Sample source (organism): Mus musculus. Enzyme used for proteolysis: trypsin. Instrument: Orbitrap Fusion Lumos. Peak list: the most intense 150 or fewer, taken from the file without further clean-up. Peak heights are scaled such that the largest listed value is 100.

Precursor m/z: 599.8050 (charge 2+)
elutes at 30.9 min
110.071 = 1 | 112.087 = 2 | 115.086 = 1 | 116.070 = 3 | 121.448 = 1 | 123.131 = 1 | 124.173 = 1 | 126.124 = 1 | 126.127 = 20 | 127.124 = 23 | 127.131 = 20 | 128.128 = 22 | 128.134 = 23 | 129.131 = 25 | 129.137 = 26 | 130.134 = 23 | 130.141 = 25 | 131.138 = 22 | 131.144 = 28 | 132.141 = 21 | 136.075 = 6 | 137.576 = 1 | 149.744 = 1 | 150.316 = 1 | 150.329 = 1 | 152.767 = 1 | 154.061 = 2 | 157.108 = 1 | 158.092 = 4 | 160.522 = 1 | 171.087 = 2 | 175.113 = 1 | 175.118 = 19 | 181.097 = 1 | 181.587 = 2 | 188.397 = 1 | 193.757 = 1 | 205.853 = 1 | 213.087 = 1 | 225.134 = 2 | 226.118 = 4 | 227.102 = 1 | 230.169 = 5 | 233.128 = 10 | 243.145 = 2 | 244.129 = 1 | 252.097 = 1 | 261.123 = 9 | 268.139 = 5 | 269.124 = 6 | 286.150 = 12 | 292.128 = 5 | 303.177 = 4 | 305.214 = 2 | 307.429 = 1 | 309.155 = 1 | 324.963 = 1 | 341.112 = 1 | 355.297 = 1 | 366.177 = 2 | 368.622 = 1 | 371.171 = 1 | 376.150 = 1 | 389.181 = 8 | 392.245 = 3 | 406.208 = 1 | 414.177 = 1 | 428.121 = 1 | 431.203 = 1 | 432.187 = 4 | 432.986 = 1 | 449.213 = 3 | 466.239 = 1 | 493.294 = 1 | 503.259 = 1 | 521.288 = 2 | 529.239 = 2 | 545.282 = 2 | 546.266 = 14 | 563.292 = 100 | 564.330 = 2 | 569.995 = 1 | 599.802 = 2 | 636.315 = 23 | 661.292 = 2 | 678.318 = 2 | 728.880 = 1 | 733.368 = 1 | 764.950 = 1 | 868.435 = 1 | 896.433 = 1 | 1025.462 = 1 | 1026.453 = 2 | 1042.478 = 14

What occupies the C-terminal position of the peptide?
Residue: arginine (R).

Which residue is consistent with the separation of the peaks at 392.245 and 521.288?
Delta = 129.043; match: glutamate (E) (residue mass 129.043).

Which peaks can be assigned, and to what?
- y4, 563.292
- reporter, 131.144
- reporter, 129.137
- reporter, 130.141
- reporter, 129.131
- reporter, 130.134
- reporter, 128.134
- reporter, 127.124
- b3, 636.315
- reporter, 131.138
- reporter, 128.128
- reporter, 132.141
- reporter, 127.131
- reporter, 126.127
- y1, 175.118
- y4-NH3, 546.266
- y2-NH3, 286.150
- int(PY-CO), 233.128
- int(PY), 261.123
- int(PYQ), 389.181
- immonium Y, 136.075
- int(YQ), 292.128
- y2, 303.177
- y1-NH3, 158.092
- y3-NH3, 449.213
- b1, 392.245
- b2, 521.288
- prec^2+, 599.802
- immonium R-NH3, 112.087
- cleaved tag, 305.214
- y4-H2O, 545.282
- y5, 678.318
- y5-NH3, 661.292
- y3, 466.239
- b4, 733.368
- a2, 493.294
- b5, 896.433
- y1-H2O, 157.108
- a5, 868.435
- int(DP), 213.087
- int(DPY), 376.150
- reporter, 126.124

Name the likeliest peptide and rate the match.
* [TMTpro]-SEDPYQR (0.99)